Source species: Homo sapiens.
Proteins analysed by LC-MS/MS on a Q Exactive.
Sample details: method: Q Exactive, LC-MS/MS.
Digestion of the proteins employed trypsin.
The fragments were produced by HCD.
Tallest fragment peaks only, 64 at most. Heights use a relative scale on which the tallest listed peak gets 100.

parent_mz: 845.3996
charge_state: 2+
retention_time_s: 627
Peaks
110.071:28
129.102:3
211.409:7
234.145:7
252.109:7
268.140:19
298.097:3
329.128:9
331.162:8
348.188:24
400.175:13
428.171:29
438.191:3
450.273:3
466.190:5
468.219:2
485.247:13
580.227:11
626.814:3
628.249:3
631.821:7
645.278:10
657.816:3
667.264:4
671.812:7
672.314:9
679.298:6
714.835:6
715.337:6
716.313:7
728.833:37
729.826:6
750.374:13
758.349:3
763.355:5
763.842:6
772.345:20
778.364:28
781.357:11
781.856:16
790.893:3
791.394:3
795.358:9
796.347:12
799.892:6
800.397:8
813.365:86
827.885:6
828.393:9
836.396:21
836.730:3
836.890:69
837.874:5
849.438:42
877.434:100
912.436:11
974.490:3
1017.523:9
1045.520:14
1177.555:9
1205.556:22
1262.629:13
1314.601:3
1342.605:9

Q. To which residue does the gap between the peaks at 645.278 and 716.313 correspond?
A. Delta = 71.035; match: alanine (A) (residue mass 71.037).

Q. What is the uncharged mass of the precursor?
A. The neutral mass is 1688.785 Da, from (m/z − 1.00728) × 2.

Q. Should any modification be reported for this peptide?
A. Yes (cyclisation to pyroglutamate on the N-terminus, carbamidomethylation on C3 and carbamidomethylation on C11).

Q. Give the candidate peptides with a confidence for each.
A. [Gln->pyro-Glu]-QRC[Carbamidomethyl]PPGVVPAC[Carbamidomethyl]HNSK - 0.99

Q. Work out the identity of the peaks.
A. 110.071 (imm. H); 129.102 (y1-H2O); 234.145 (y2); 252.109 (HN internal); 268.140 (b2); 298.097 (C[Carbamidomethyl]H internal); 329.128 (PAC[Carbamidomethyl] internal); 331.162 (y3-NH3); 348.188 (y3); 400.175 (a3); 428.171 (b3); 450.273 (PPGVV internal); 466.190 (PAC[Carbamidomethyl]H internal); 468.219 (y4-NH3); 485.247 (y4); 580.227 (PAC[Carbamidomethyl]HN internal); 628.249 (y5-NH3); 631.821 (y12^2+); 645.278 (y5); 667.264 (PAC[Carbamidomethyl]HNS internal); 671.812 (b12^2+); 672.314 (b12^2+ M+1); 679.298 (b6); 716.313 (y6); 728.833 (b13^2+); 750.374 (a7); 763.842 (b14-NH3^2+); 772.345 (b14^2+); 778.364 (b7); 795.358 (y7-H2O); 796.347 (y7-NH3); 813.365 (y7); 836.396 (precursor-H2O^2+); 836.890 (precursor-NH3^2+); 849.438 (a8); 877.434 (b8); 912.436 (y8); 974.490 (b9); 1017.523 (a10); 1045.520 (b10); 1177.555 (a11); 1205.556 (b11); 1262.629 (y12); 1342.605 (b12)